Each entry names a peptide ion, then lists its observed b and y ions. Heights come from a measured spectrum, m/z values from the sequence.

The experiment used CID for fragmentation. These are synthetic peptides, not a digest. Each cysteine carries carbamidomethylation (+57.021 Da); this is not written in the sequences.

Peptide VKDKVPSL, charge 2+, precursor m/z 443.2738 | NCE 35
[132.102, 20](y1)  [219.134, 60](y2)  [228.171, 180](b2)  [316.187, 470](y3)  [334.211, 50](b6^2)  [343.198, 170](b3)
[377.727, 190](b7^2)  [393.740, 599](y7^2)  [415.255, 110](y4)  [471.293, 90](b4)  [543.350, 80](y5)  [570.361, 310](b5)
[658.377, 999](y6)  [667.414, 40](b6)  [754.446, 80](b7)  [786.472, 40](y7)

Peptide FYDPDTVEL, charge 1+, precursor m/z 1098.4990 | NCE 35
[426.166, 20](b3)  [638.246, 20](b5)  [673.340, 210](y6)  [739.293, 90](b6)  [788.367, 80](y7)  [838.362, 999](b7)
[967.404, 430](b8)

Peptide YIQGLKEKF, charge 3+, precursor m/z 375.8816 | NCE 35
[166.086, 120](y1)  [276.163, 20](y4^2)  [277.155, 160](b2)  [332.705, 10](y5^2)  [352.211, 20](b6^2)  [361.216, 200](y6^2)
[405.213, 20](b3)  [416.732, 609](b7^2)  [423.224, 10](y3)  [425.245, 999](y7^2)  [462.235, 70](b4)  [480.779, 50](b8^2)
[481.787, 789](y8^2)  [721.424, 10](y6)

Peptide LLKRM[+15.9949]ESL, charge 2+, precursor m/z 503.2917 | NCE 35
[219.134, 50](y2)  [227.175, 120](b2)  [329.707, 20](b5^2)  [348.177, 30](y3)  [355.270, 30](b3)  [390.208, 509](y6^2)
[394.228, 180](b6^2)  [437.744, 330](b7^2)  [446.750, 999](y7^2)  [495.212, 250](y4)  [511.371, 30](b4)  [651.313, 160](y5)
[658.407, 20](b5)  [779.408, 320](y6)  [787.449, 70](b6)  [874.482, 20](b7)  [892.492, 30](y7)